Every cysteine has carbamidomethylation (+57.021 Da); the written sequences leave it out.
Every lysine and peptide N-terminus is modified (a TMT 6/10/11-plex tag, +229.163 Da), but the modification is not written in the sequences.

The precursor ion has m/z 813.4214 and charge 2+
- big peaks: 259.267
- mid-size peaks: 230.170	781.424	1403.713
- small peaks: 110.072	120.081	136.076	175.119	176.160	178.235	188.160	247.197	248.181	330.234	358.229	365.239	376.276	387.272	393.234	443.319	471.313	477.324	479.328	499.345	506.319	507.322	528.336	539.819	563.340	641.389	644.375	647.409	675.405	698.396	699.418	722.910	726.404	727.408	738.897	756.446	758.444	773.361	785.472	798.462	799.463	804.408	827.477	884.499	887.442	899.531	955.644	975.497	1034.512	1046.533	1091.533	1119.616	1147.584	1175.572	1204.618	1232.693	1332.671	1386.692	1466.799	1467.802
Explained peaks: 120.08 (imm(F)), 175.12 (y1), 230.17 (tag ion), 330.23 (a1), 358.23 (b1), 387.27 (y3), 443.32 (a2), 471.31 (b2), 528.34 (b3), 644.38 (y6), 647.41 (a4), 675.41 (b4), 758.44 (b5-CH4SO), 781.42 (parent-CH4SO^2+), 804.41 (y7), 887.44 (y8-CH4SO), 975.50 (b7-CH4SO), 1034.51 (y9-CH4SO), 1046.53 (b8-CH4SO), 1091.53 (y10-CH4SO), 1175.57 (b9-CH4SO), 1204.62 (y11-CH4SO)
Top hit: QLGFM(ox)CGAELVR
Est. probability: 90%
Formula: C67[13C]4H117N18[15N]O20S2; Calculated mass: 1624.8268 Da; Error: +0.9 ppm; Bonds covered: 8 of 11; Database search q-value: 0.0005; Protein match: L-Lysine--8-amino-7-oxononanoate transaminase (bioK, P53555); Residues: 369-380

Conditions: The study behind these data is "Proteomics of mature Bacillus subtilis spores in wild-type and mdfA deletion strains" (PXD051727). The biological material was derived from Bacillus subtilis PY79. Sample conditions: strain: PY79; material: mature spores; extract: high pH reversed-phase peptide fraction; fraction: 5. Digestion of the proteins employed trypsin. The experiment used Orbitrap Fusion as its mass spectrometer.